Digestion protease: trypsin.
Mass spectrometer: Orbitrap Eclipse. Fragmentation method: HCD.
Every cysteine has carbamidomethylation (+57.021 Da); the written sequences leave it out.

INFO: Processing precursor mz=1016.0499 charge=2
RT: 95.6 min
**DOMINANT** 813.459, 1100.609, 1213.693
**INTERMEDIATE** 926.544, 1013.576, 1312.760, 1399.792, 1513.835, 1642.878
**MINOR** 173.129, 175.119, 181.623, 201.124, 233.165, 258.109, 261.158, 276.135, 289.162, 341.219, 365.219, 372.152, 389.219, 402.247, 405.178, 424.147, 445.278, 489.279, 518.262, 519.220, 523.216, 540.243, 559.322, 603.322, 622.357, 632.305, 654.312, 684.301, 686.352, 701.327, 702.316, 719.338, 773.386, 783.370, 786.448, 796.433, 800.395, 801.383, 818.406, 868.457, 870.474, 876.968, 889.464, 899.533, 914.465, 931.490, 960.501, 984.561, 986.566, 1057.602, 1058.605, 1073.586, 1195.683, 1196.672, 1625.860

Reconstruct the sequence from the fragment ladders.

The precursor ion at m/z 1016.0499 carries charge 2+, so its neutral mass is 2030.085 Da.

y ladder from the C-terminus, baseline water + proton = 19.018:
y1 175.119: +156.101 = R
y2 289.162: +114.043 = N
y3 402.247: +113.085 = L/I
y4 489.279: +87.032 = S
y5 603.322: +114.043 = N
y7 813.459: +210.137 = maybe L/I + P; order not shown
y8 926.544: +113.085 = L/I
y9 1013.576: +87.032 = S
y10 1100.609: +87.033 = S
y11 1213.693: +113.084 = L/I
y12 1312.760: +99.067 = V
y13 1399.792: +87.032 = S
y14 1513.835: +114.043 = N
y15 1642.878: +129.043 = E
Last y ion to MH+: 388.21 = a gap that this step does not resolve

b series, N-terminal end first, starting from the mass of a proton (1.007):
b2 261.158: +260.151 = maybe F + L/I; order not shown
b3 389.219: +128.061 = Q
b4 518.262: +129.043 = E
b5 632.305: +114.043 = N
b6 719.338: +87.033 = S
b7 818.406: +99.068 = V
b8 931.490: +113.084 = L/I

Together the steps give [260.151]QENSVLSSL[210.137]NSLNR, with each open stretch written as its mass. L = Leu or Ile.

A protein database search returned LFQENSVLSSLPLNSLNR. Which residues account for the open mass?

LF weighs 260.152, for the gap of 260.151.
PL weighs 210.137, for the gap of 210.137.
Whole peptide: calculated 2030.080 Da, measured 2030.085.

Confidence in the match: 0.99
Identified fragments: 813.459 = y7, 1213.693 = y11, 1100.609 = y10, 1013.576 = y9, 1312.760 = y12, 926.544 = y8, 1399.792 = y13, 1513.835 = y14, 1642.878 = y15, 258.109 = int(QE), 261.158 = b2, 389.219 = b3, 489.279 = y4, 603.322 = y5, 801.383 = b7-NH3, 233.165 = a2, 276.135 = int(FQ), 818.406 = b7, 372.152 = int(QEN), 518.262 = b4, 800.395 = b7-H2O, 719.338 = b6, 796.433 = y7-NH3, 289.162 = y2, 175.119 = y1, 914.465 = b8-NH3, 931.490 = b8, 632.305 = b5, 405.178 = int(FQE), 876.968 = y16-H2O^2, 402.247 = y3, 1625.860 = y15-NH3, 519.220 = int(FQEN), 1196.672 = y11-NH3, 701.327 = b6-H2O, 702.316 = b6-NH3, 1195.683 = y11-H2O
Likely also present: TVPPAVTGVTFLSGGQSEEEASINLNAINK, charge 3, m/z 1015.19; its peaks: 201.124 = b2, 445.278 = y4, 559.322 = y5, 786.448 = y7, 899.533 = y8, 986.566 = y9, 1057.602 = y10